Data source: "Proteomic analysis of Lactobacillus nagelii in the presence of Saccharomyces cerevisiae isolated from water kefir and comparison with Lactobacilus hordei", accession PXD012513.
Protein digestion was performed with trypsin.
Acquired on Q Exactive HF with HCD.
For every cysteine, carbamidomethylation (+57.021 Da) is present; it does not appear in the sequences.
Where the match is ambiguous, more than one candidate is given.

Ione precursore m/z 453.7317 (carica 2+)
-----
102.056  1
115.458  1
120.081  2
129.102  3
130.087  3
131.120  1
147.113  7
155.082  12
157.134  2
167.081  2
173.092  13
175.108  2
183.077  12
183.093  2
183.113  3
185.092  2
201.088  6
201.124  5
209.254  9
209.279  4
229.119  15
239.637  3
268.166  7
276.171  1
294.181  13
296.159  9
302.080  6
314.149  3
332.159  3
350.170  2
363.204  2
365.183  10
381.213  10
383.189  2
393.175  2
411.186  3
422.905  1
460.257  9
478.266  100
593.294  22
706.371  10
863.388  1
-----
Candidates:
- EALDPSFK (confidence 0.99)
PTMs: none
Molecular formula: C41H63N9O14
Precursor mass error: -0.7 ppm
Bonds covered: 6 of 7
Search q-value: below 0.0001
From protein: Serine hydroxymethyltransferase (glyA, A0A3Q8CTA1)
Residues the ladder does not order: E1-A2
Fragment assignments: 102.06 [a1], 120.08 [Imm-F], 129.10 [y1-H2O], 130.09 [y1-NH3], 147.11 [y1], 167.08 [internal PS-H2O], 173.09 [a2], 183.08 [b2-H2O], 185.09 [internal PS], 201.09 [b2], 201.12 [internal LD-CO], 229.12 [internal LD], 239.64 [y4++], 276.17 [y2-H2O], 294.18 [y2], 296.16 [b3-H2O], 314.15 [internal PSF-H2O], 332.16 [internal PSF], 363.20 [y3-H2O], 381.21 [y3], 411.19 [b4-H2O], 460.26 [y4-H2O], 478.27 [y4], 593.29 [y5], 706.37 [y6]